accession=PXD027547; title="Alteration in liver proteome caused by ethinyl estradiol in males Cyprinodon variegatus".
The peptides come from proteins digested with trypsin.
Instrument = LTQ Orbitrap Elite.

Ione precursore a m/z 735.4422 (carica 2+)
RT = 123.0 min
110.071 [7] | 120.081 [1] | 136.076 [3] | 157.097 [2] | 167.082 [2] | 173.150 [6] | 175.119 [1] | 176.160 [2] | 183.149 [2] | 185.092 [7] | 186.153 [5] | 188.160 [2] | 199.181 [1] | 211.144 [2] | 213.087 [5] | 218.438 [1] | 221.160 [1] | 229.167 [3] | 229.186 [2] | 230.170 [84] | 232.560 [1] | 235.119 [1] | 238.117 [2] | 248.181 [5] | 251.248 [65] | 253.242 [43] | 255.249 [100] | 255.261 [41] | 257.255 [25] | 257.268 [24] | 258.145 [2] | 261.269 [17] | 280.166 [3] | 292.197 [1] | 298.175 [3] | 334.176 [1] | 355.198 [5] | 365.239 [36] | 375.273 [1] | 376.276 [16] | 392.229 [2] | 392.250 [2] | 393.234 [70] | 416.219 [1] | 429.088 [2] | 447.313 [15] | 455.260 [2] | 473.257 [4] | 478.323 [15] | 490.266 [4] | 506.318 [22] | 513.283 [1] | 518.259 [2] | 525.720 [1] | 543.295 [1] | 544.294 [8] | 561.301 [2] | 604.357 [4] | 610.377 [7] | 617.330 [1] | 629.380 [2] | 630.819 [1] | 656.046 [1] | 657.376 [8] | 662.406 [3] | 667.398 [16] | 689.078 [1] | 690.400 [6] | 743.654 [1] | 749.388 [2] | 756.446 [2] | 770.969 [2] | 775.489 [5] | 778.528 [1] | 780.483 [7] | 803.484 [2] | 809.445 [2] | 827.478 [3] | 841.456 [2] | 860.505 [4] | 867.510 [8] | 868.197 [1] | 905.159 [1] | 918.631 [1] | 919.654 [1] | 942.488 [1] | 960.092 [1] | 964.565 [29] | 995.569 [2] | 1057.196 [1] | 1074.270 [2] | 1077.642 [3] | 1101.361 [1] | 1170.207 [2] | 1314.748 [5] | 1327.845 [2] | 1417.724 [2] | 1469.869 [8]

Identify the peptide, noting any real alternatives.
{"(+229.16)-YLPSLGYAK(+229.16)": "confident"}

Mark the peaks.
230.170 whole tag
393.234 b1
365.239 a1
964.565 y7
506.318 b2
376.276 y1
667.398 y4
478.323 a2
447.313 y2
1469.869 prec
867.510 y6
780.483 y5
610.377 y3
690.400 b4
355.198 internal PSLG
775.489 a5
860.505 b6
662.406 a4
1077.642 y8
136.076 immonium Y
298.175 internal LPS
280.166 internal LPS-H2O
803.484 b5
518.259 internal PSLGY
258.145 internal SLG
334.176 internal LGY

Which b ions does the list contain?
b1, b2, b4, b5 and b6.

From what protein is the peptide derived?
Tyrosine--tRNA ligase (A0A3Q2FZ91), residues 198 to 206.

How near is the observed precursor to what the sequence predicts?
The theoretical m/z is 735.4420, which gives an error of +0.2 ppm.